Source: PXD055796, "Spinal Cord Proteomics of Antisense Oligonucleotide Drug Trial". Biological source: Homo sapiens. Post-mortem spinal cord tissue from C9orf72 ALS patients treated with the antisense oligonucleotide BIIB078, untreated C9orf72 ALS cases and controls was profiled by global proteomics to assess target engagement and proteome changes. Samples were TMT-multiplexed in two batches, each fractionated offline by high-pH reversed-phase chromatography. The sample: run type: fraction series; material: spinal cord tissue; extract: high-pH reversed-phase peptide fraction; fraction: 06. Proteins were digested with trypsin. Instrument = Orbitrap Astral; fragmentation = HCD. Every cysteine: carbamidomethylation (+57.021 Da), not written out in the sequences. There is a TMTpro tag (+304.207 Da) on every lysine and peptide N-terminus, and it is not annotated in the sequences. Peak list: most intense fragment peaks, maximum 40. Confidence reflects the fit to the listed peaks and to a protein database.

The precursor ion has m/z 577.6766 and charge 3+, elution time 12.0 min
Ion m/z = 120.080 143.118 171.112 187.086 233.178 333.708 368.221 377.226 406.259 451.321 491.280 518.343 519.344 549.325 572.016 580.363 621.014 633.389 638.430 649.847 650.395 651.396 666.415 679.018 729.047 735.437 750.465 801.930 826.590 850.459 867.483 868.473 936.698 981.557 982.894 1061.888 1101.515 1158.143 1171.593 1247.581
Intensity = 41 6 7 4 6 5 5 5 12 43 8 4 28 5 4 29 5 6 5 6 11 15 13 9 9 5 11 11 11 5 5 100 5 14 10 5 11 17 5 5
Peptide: TLFSDLVAEK
Probability: 0.99
Molecular formula: C67[13C]14H133N13[15N]4O23; Monoisotopic mass: 1730.0111 Da; Precursor mass error: -1.8 ppm; Explained intensity: 66%; Backbone bonds with an ion: 8 of 9; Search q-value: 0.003; From protein: Collagen alpha-2(VI) chain (COL6A2, P12110); Cleavage: one end was not made by the enzyme; Stretches of unproven order: S4-D5
Fragment matches: 120.080 Imm-F, 143.118 int VA-CO, 171.112 int VA, 406.259 b1+, 451.321 y1+, 519.344 b2+, 580.363 y2+, 633.389 y3-H2O+, 638.430 a3+, 651.396 y3+, 666.415 b3+, 735.437 b4-H2O+, 750.465 y4+, 850.459 b5-H2O+, 868.473 b5+, 981.557 b6+